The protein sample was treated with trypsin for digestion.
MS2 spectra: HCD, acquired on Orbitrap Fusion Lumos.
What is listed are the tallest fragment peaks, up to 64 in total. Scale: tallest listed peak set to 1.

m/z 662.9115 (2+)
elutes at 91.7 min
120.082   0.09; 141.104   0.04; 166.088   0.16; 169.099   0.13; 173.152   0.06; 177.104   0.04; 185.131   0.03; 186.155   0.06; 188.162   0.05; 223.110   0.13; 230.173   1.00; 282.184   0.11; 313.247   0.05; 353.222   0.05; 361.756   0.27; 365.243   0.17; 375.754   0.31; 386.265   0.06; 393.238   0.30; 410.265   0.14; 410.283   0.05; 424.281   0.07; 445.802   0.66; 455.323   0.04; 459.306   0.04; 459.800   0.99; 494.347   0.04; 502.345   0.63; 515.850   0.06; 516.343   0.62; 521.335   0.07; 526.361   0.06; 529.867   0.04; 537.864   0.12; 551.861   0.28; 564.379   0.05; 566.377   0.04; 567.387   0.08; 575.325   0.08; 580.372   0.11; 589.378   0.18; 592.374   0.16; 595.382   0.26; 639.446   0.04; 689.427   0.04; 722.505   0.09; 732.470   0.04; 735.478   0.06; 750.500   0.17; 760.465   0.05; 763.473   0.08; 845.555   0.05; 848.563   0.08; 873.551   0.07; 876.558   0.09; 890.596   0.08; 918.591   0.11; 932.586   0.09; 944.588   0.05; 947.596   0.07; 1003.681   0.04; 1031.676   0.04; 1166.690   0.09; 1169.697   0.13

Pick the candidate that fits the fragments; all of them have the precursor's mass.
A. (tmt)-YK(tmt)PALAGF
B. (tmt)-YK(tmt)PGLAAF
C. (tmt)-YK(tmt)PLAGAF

A.

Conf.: 0.98
Peak identities:
mz,ion
120.082,imm. F
166.088,y1
223.110,y2
230.173,intact tag
282.184,internal PAL
353.222,internal PALA
365.243,a1
393.238,b1
459.800,b4++
516.343,b5++
526.361,internal K(tmt)PA
551.861,b6++
575.325,y6
580.372,b7++
639.446,internal K(tmt)PAL
722.505,a2
750.500,b2
890.596,a4
918.591,b4
932.586,y7
1003.681,a5
1031.676,b5